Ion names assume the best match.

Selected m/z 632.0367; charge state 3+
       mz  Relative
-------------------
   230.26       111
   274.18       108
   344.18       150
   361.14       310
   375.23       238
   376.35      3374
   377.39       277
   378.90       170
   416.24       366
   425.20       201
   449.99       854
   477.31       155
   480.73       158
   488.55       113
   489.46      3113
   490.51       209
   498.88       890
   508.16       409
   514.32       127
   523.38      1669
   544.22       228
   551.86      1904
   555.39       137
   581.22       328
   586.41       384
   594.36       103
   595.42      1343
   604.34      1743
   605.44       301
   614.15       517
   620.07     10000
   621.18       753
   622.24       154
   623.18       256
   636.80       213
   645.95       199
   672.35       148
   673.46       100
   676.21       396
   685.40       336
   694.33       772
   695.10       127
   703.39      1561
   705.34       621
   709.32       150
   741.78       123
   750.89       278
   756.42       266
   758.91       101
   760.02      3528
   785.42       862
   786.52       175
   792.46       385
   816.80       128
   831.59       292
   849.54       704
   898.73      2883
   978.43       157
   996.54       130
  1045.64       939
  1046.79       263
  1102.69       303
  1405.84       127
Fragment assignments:
376.35 y1
377.39 y1 isotope
416.24 y6-H2O 2+
425.20 y6 2+
449.99 b6 2+
489.46 y2
490.51 y2 isotope
498.88 y7 2+
523.38 b7 2+
551.86 b8 2+
595.42 b9 2+
604.34 y3
605.44 y3 isotope
636.80 b10-H2O 2+
694.33 b11-H2O 2+
703.39 b11 2+
705.34 y4
750.89 b12-H2O 2+
760.02 b12 2+
785.42 b5
786.52 b5 isotope
792.46 y5
831.59 y6-H2O
849.54 y6
898.73 b6
996.54 y7
1045.64 b7
1046.79 b7 isotope
1102.69 b8
1405.84 b11
Call: [+229.1629]-VLDDILFGSTDLK[+229.1629], 0.99
PTMs: a TMT 6/10/11-plex tag on the N-terminus and a TMT 6/10/11-plex tag on K13
Chemical formula: C81[13C]8H146N16[15N]2O26
Precursor mass error: +0.9 ppm
Matched intensity: 64%
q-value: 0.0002
Observed mass: 1893.088 Da
Residues whose order the peaks leave open: V1-I5

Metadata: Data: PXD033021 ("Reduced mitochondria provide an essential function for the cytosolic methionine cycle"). Organism: Paratrimastix pyriformis. Sample conditions: material: cells; tmt channels: differential centrifugation subcellular fractions (LOPIT). Protease: trypsin. Instrument: Orbitrap Fusion; fragmentation: CID. MS2 resolution: low (0.5 m/z tolerance).